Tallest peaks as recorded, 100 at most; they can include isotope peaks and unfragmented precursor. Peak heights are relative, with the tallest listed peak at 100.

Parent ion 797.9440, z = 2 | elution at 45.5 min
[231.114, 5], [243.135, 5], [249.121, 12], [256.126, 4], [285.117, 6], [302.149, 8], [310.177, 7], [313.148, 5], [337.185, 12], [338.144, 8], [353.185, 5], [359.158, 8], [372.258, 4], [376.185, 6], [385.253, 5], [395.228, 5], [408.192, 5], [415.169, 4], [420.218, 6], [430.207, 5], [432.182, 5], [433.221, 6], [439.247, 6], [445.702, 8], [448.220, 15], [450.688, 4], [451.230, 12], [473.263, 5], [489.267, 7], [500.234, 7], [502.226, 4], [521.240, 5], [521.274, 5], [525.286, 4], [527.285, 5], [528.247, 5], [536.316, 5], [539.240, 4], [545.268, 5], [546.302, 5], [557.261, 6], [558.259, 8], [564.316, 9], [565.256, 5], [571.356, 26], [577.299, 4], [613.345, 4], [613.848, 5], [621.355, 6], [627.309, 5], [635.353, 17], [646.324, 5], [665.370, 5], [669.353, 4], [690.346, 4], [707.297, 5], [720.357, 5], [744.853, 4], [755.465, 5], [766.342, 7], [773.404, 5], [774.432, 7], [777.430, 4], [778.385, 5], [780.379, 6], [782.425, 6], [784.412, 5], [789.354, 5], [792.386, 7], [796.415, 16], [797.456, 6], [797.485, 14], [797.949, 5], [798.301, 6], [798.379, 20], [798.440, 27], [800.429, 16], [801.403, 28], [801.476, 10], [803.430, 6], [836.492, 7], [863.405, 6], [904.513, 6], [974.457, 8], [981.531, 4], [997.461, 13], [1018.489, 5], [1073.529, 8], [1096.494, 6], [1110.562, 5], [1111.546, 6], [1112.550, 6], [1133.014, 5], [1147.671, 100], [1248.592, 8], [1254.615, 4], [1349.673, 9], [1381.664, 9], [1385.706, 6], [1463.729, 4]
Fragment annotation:
372.258,y(3) +KPK
836.492,y(7)
1147.671,y(10) +PTL
249.121,b(2) +FT
448.220,b(4) +AQ
545.268,b(5) +P
646.324,b(6) +T
665.370,y(12)-NH3^2+
231.114,b(2)-H2O
302.149,b(3)-H2O
430.207,b(4)-H2O
528.247,b(5)-NH3
797.949,precursor^2+
Proposed peptides:
1) FTAQPTLSTLYKPK (confidence 75%)

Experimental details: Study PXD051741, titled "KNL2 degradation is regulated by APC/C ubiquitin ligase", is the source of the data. Organism(s): Arabidopsis thaliana. The sample: extract: IgG bead affinity purification, in-gel tryptic digest. The proteins underwent trypsin digestion. The instrument used was maXis.